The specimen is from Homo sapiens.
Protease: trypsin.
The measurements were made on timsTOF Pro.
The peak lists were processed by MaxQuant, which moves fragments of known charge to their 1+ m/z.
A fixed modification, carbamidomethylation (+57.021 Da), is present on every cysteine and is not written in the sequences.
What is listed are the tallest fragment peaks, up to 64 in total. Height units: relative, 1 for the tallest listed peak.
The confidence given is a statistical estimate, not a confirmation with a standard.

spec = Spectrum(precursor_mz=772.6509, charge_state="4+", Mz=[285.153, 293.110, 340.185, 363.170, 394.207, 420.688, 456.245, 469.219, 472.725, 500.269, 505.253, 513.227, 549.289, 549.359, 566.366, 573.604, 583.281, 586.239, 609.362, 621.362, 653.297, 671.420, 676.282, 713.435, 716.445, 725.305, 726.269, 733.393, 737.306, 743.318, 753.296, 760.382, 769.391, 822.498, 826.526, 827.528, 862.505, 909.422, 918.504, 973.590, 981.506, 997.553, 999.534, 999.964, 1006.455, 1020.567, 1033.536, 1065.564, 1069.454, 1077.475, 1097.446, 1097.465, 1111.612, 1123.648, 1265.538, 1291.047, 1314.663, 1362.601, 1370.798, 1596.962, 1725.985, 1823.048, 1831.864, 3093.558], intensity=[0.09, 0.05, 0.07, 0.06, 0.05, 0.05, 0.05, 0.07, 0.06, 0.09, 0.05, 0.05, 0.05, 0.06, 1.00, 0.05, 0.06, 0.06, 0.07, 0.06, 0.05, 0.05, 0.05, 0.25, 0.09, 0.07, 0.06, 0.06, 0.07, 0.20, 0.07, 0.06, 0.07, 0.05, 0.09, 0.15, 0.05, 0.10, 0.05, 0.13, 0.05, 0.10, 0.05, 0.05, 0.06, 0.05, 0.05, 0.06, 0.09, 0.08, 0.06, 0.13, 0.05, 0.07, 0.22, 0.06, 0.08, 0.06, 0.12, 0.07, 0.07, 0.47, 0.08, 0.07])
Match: DKTHTCPPCPAPELLGGPSVFLFPPKPK (0.99)
Molecular formula: C142H219N35O38S2 | Matched intensity: 56% | Peptide ends: one end was not made by the enzyme
Peak assignments: int(PEL) at 340.185; b7++ at 420.688; b8++ at 469.219; y5 at 566.366; b5 at 583.281; int(PAPELL) at 621.362; y6 at 713.435; b6-H2O at 725.305; b13-H2O++ at 737.306; b6 at 743.318; y7 at 826.526; y8 at 973.590; b19-NH3++ at 999.964; a9 at 1069.454; b9 at 1097.446; b11 at 1265.538; b12 at 1362.601; y13 at 1370.798; y15 at 1596.962; y16 at 1725.985; y17 at 1823.048; b17 at 1831.864